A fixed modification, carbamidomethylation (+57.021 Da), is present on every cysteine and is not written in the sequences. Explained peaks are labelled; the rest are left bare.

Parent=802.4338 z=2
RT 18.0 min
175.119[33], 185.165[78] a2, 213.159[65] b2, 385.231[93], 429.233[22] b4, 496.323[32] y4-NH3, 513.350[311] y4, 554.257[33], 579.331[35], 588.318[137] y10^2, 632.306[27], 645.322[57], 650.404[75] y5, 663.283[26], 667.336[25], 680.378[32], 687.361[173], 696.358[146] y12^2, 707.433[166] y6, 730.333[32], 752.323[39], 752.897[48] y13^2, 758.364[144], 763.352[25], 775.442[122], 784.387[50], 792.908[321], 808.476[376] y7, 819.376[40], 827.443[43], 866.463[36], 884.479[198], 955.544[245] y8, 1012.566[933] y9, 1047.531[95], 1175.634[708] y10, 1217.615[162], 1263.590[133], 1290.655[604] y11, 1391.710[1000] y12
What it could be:
1. VLTDYGFTGHPLRK, probability 99%
Molecular formula: C74H114N20O20
Calculated mass: 1602.8518 Da
Error: +0.8 ppm
Intensity explained: 71%
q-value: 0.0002
Order not shown by the fragments: P11-K14

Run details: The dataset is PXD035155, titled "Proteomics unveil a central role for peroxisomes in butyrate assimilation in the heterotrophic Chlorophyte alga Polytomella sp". The sample comes from Polytomella sp. SAG 198.80. Digestion was done with trypsin. Analysis was carried out on Q Exactive HF.